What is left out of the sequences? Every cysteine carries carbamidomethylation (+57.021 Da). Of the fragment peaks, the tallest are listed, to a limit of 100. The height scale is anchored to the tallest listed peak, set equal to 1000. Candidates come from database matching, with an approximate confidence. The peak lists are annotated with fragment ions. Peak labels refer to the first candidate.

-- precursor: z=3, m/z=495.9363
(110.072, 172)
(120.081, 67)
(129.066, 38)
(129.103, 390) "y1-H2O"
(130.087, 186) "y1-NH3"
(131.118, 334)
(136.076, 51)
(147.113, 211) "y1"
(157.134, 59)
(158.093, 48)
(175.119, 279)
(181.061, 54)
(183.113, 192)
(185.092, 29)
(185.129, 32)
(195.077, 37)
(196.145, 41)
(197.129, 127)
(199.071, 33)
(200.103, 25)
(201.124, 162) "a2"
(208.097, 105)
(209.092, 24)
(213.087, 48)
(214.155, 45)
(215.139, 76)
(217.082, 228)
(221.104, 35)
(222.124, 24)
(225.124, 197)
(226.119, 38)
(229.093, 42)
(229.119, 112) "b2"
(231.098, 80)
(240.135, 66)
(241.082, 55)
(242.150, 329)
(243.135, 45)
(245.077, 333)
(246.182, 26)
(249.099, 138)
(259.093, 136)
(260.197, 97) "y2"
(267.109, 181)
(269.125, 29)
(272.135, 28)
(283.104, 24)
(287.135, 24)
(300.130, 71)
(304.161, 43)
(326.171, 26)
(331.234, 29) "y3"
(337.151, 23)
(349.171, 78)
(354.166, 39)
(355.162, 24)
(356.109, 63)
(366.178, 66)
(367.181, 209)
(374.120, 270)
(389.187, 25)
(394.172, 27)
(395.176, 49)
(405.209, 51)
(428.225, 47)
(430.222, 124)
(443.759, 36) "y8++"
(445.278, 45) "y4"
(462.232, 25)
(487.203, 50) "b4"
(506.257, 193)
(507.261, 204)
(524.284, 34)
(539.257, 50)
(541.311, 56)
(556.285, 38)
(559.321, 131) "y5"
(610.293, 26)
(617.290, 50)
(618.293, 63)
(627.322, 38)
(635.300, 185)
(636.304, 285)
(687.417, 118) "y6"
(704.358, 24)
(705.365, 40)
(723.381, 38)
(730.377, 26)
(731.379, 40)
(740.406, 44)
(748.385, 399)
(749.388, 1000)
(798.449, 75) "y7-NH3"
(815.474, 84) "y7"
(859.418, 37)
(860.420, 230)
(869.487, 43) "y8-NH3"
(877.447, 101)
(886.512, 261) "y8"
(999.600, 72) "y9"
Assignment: LDEEIAQKNNALK (confident, 99%)
Error: +2.4 ppm
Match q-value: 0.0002

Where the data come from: Sampled organism(s): Mus musculus. Recorded for this sample: strain: C57BL/6J; material: isolated lung alveolar type 2 cells; genotype: wild type (WT/CreERT). Digested with trypsin. Measured on Q Exactive HF (HCD).